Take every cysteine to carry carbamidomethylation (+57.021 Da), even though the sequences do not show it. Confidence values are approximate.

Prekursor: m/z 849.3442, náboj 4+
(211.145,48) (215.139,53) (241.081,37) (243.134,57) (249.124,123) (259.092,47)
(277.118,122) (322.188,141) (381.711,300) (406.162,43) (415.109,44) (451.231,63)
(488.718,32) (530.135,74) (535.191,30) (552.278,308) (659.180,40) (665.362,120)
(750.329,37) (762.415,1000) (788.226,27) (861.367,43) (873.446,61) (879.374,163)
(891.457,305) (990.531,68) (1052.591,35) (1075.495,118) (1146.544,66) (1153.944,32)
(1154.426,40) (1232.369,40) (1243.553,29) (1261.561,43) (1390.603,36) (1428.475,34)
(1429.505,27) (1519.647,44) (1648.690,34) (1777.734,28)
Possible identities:
1. FEEESKEPVADEEEEDS(ph)DDDVEPITEFR - 99%
Mods: phosphorylation on S17 | Formula: C139H205N32O65P | Matched intensity: 87% | Cleavages seen: 18 of 27 | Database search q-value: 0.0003 | Species: Homo sapiens | Measured neutral mass: 3393.348 Da | Residues whose order the peaks leave open: F1-E2, E4-K6, A10-D11, D16-D20, F27-R28
Assignments:
(211.145,48)(internal PI) (215.139,53)(internal IT) (241.081,37)(internal EE-H2O) (243.134,57)(n/a) (249.124,123)(a2+) (259.092,47)(internal EE)
(277.118,122)(b2+) (322.188,141)(y2+) (381.711,300)(y6++) (406.162,43)(b3+) (415.109,44)(n/a) (451.231,63)(y3+)
(488.718,32)(b8++) (530.135,74)(n/a) (535.191,30)(n/a) (552.278,308)(y4+) (659.180,40)(n/a) (665.362,120)(y5+)
(750.329,37)(b6+) (762.415,1000)(y6+) (788.226,27)(n/a) (861.367,43)(b7-H2O+) (873.446,61)(y7-H2O+) (879.374,163)(b7+)
(891.457,305)(y7+) (990.531,68)(y8+) (1052.591,35)(n/a) (1075.495,118)(b9+) (1146.544,66)(n/a) (1153.944,32)(b20-H3PO4++)
(1154.426,40)(n/a) (1232.369,40)(n/a) (1243.553,29)(b11-H2O+) (1261.561,43)(b11+) (1390.603,36)(b12+) (1428.475,34)(n/a)
(1429.505,27)(n/a) (1519.647,44)(b13+) (1648.690,34)(b14+) (1777.734,28)(b15+)

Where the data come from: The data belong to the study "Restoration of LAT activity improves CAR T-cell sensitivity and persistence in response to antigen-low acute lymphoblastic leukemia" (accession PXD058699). Source species: Homo sapiens. Sample conditions: strain: Jurkat (CD22BBz CAR clone) co-incubated with NALM6; material: cells; time: 15 min co-incubation; extract: phosphopeptides (TiO2 and Fe-NTA enrichment); fraction: high pH fraction 5. Protein digestion was performed with trypsin. The measurements used Q Exactive HF-X as the mass spectrometer and HCD for fragmentation.